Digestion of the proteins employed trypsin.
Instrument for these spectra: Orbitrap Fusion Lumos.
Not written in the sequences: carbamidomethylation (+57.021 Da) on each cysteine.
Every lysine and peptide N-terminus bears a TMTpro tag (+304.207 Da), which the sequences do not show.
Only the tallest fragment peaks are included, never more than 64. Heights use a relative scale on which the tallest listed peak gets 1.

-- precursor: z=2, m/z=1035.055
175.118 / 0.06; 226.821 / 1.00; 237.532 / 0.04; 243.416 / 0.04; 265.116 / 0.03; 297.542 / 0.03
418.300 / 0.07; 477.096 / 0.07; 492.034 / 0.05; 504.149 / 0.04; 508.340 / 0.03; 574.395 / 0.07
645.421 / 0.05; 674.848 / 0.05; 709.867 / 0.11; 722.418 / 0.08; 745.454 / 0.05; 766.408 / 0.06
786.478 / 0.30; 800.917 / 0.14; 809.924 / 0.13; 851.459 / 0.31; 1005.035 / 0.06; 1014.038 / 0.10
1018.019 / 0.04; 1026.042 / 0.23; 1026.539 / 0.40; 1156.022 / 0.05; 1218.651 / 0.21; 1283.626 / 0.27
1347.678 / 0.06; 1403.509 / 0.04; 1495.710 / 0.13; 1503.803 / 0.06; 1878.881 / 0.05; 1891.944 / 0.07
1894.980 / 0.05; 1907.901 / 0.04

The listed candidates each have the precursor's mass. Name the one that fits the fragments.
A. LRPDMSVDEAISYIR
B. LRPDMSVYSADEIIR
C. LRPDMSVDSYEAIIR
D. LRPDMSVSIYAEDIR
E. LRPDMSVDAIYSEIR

LRPDMSVDEAISYIR, labeled A.

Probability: 99%
Annotation: 175.12 -> y1, 418.30 -> b1, 574.40 -> b2, 709.87 -> b10++, 722.42 -> y6, 766.41 -> b11++, 786.48 -> b4, 800.92 -> b12-H2O++, 809.92 -> b12++, 851.46 -> y7, 1026.04 -> prec-H2O++, 1026.54 -> prec-NH3++, 1218.65 -> b8, 1283.63 -> y11, 1347.68 -> b9, 1495.71 -> y13, 1894.98 -> b14